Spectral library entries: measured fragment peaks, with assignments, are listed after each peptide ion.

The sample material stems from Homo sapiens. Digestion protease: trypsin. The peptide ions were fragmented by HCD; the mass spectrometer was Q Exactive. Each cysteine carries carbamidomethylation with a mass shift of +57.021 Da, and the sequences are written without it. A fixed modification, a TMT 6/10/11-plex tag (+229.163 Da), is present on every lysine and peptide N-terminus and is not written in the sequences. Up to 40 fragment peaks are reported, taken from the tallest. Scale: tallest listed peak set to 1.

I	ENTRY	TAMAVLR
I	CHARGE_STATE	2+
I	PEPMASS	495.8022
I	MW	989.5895
| Peak m/z | RA | Ion |
| --- | --- | --- |
| 112.087 | 0.04 | imm(R-NH3) |
| 116.071 | 0.05 |  |
| 156.113 | 0.09 |  |
| 158.093 | 0.15 | y1-NH3+ |
| 173.150 | 0.04 |  |
| 175.119 | 0.75 | y1+ |
| 176.160 | 0.03 |  |
| 178.187 | 0.05 |  |
| 185.165 | 0.03 |  |
| 188.160 | 0.03 |  |
| 203.085 | 0.04 | AM internal |
| 230.170 | 0.24 | intact tag |
| 271.177 | 0.19 | y2-NH3+ |
| 274.122 | 0.07 | AMA internal |
| 288.203 | 0.05 | y2+ |
| 303.223 | 0.05 | a1+ |
| 331.219 | 0.09 | b1+ |
| 370.245 | 0.04 | y3-NH3+ |
| 373.191 | 0.04 | AMAV internal |
| 402.256 | 0.17 | b2+ |
| 451.781 | 0.04 |  |
| 458.309 | 0.06 | y4+ |
| 460.294 | 0.30 |  |
| 473.284 | 0.11 |  |
| 477.824 | 0.05 |  |
| 486.798 | 0.05 | precursor-H2O++ |
| 505.301 | 0.05 | a3+ |
| 533.297 | 0.41 | b3+ |
| 576.338 | 0.09 | a4+ |
| 589.350 | 0.07 | y5+ |
| 604.334 | 1.00 | b4+ |
| 660.387 | 0.16 | y6+ |
| 675.407 | 0.09 | a5+ |
| 703.403 | 0.49 | b5+ |
| 761.437 | 0.15 |  |
| 815.447 | 0.04 |  |
| 816.487 | 0.06 | b6+ |
| 818.458 | 0.04 |  |
| 832.472 | 0.42 |  |
| 835.482 | 0.35 |  |
Certainty: high

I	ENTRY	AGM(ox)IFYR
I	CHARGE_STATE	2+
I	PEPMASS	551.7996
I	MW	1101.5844
| Peak m/z | RA | Ion |
| --- | --- | --- |
| 120.081 | 0.08 | imm(F) |
| 136.076 | 0.07 | imm(Y) |
| 158.092 | 0.04 | y1-NH3+ |
| 159.100 | 0.02 |  |
| 175.119 | 0.13 | y1+ |
| 178.186 | 0.05 |  |
| 178.193 | 0.02 |  |
| 206.093 | 0.02 |  |
| 230.170 | 0.08 | intact tag |
| 273.213 | 0.02 | a1+ |
| 283.144 | 0.02 |  |
| 301.208 | 0.03 | b1+ |
| 321.156 | 0.06 | y2-NH3+ |
| 322.164 | 0.03 |  |
| 358.229 | 0.02 | b2+ |
| 376.276 | 0.02 |  |
| 393.188 | 0.02 | y6-NH3++ |
| 441.267 | 0.06 | b3-CH4SO+ |
| 468.225 | 0.02 | y3-NH3+ |
| 491.770 | 0.10 |  |
| 500.340 | 0.10 |  |
| 505.265 | 0.03 | b3+ |
| 519.801 | 1.00 | precursor-CH4SO++ |
| 526.356 | 0.03 |  |
| 544.289 | 0.04 |  |
| 554.351 | 0.11 | b4-CH4SO+ |
| 591.346 | 0.02 |  |
| 598.335 | 0.02 | y4+ |
| 618.349 | 0.04 | b4+ |
| 647.409 | 0.02 |  |
| 673.425 | 0.03 |  |
| 701.420 | 0.12 | b5-CH4SO+ |
| 738.394 | 0.05 | y6-CH4SO+ |
| 809.431 | 0.04 |  |
| 836.487 | 0.01 |  |
| 864.482 | 0.02 | b6-CH4SO+ |
| 880.468 | 0.11 |  |
| 881.466 | 0.13 |  |
| 883.479 | 0.08 |  |
| 884.475 | 0.08 |  |
Certainty: high

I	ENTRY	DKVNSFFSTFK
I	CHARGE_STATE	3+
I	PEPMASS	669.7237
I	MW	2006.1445
| Peak m/z | RA | Ion |
| --- | --- | --- |
| 120.081 | 0.18 | imm(F) |
| 136.076 | 0.08 |  |
| 175.119 | 0.09 |  |
| 178.189 | 1.00 |  |
| 230.170 | 0.48 | intact tag |
| 230.178 | 0.07 |  |
| 248.181 | 0.07 |  |
| 345.197 | 0.15 | b1+ |
| 351.731 | 0.09 | b2++ |
| 376.276 | 0.36 | y1+ |
| 387.268 | 0.11 |  |
| 409.779 | 0.09 |  |
| 444.290 | 0.10 |  |
| 458.287 | 0.34 | b4++ |
| 487.806 | 0.32 |  |
| 492.797 | 0.09 | b5-H2O++ |
| 501.804 | 0.47 | b5++ |
| 523.345 | 0.24 | y2+ |
| 561.341 | 0.50 |  |
| 575.338 | 0.38 | b6++ |
| 624.394 | 0.20 | y3+ |
| 634.875 | 0.23 |  |
| 648.372 | 0.29 |  |
| 655.044 | 0.08 |  |
| 661.362 | 0.13 |  |
| 663.721 | 0.10 | precursor-H2O+++ |
| 683.382 | 0.13 | b8-H2O++ |
| 692.388 | 0.14 | b8++ |
| 711.425 | 0.34 | y4+ |
| 733.907 | 0.12 | b9-H2O++ |
| 831.986 | 0.15 | y10++ |
| 847.478 | 0.08 |  |
| 848.483 | 0.08 |  |
| 858.495 | 0.28 | y5+ |
| 925.022 | 0.26 |  |
| 926.523 | 0.34 |  |
| 1005.566 | 0.08 | y6+ |
| 1121.673 | 0.07 |  |
| 1696.921 | 0.10 |  |
| 1698.917 | 0.10 |  |
Certainty: high

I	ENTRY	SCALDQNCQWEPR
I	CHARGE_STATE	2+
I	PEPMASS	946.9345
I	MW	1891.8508
| Peak m/z | RA | Ion |
| --- | --- | --- |
| 140.082 | 0.06 |  |
| 158.092 | 0.08 | y1-NH3+ |
| 159.092 | 0.11 | imm(W) |
| 175.119 | 0.29 | y1+ |
| 178.187 | 0.29 |  |
| 230.170 | 0.51 | intact tag |
| 255.145 | 0.26 | y2-NH3+ |
| 272.172 | 1.00 | y2+ |
| 289.096 | 0.06 | CQ internal |
| 289.208 | 0.07 | a1+ |
| 312.196 | 0.07 |  |
| 317.202 | 0.13 | b1+ |
| 326.193 | 0.08 |  |
| 366.178 | 0.05 |  |
| 367.231 | 0.06 |  |
| 403.140 | 0.05 | QNC internal |
| 449.240 | 0.10 | a2+ |
| 477.234 | 0.19 | b2+ |
| 495.288 | 0.07 |  |
| 520.277 | 0.12 | a3+ |
| 548.271 | 0.28 | b3+ |
| 552.310 | 0.06 |  |
| 633.361 | 0.06 | a4+ |
| 651.380 | 0.11 |  |
| 661.355 | 0.16 | b4+ |
| 776.382 | 0.42 | b5+ |
| 782.420 | 0.08 |  |
| 875.384 | 0.05 | y6+ |
| 904.440 | 0.11 | b6+ |
| 905.442 | 0.11 | b6+ iso1 |
| 1018.482 | 0.07 | b7+ |
| 1100.463 | 0.07 | y8-NH3+ |
| 1117.484 | 0.15 | y8+ |
| 1118.486 | 0.29 |  |
| 1233.510 | 0.08 |  |
| 1307.574 | 0.10 |  |
| 1417.632 | 0.06 |  |
| 1664.694 | 0.07 |  |
| 1735.729 | 0.13 |  |
| 1738.737 | 0.08 |  |
Certainty: high

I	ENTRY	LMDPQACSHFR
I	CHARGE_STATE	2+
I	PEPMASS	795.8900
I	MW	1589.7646
| Peak m/z | RA | Ion |
| --- | --- | --- |
| 110.071 | 0.16 | imm(H) |
| 158.093 | 0.04 | y1-NH3+ |
| 175.119 | 0.18 | y1+ |
| 176.160 | 0.04 |  |
| 178.187 | 0.12 |  |
| 225.098 | 0.04 | SH internal |
| 226.119 | 0.06 | PQ internal |
| 230.170 | 0.54 | intact tag |
| 285.135 | 0.04 | HF internal |
| 297.156 | 0.05 | PQA internal |
| 315.260 | 0.17 | a1+ |
| 322.188 | 0.05 | y2+ |
| 343.255 | 0.24 | b1+ |
| 442.220 | 0.07 | y3-NH3+ |
| 459.247 | 0.04 | y3+ |
| 474.296 | 0.12 | b2+ |
| 517.338 | 0.05 |  |
| 546.280 | 0.04 | y4+ |
| 589.323 | 0.58 | b3+ |
| 615.358 | 0.04 |  |
| 653.283 | 0.05 |  |
| 681.278 | 0.05 | PQACSH internal |
| 777.347 | 0.04 | y6+ |
| 809.438 | 0.05 |  |
| 815.438 | 0.04 |  |
| 828.348 | 0.05 |  |
| 829.349 | 0.05 |  |
| 885.472 | 0.04 | b6+ |
| 886.474 | 0.04 | b6+ iso1 |
| 912.452 | 0.04 |  |
| 943.428 | 0.04 |  |
| 985.439 | 0.09 | y8-NH3+ |
| 986.435 | 0.13 |  |
| 1002.458 | 0.54 | y8+ |
| 1003.461 | 1.00 |  |
| 1133.536 | 0.04 |  |
| 1249.527 | 0.05 |  |
| 1362.611 | 0.04 |  |
| 1433.648 | 0.08 |  |
| 1437.655 | 0.09 |  |
Certainty: high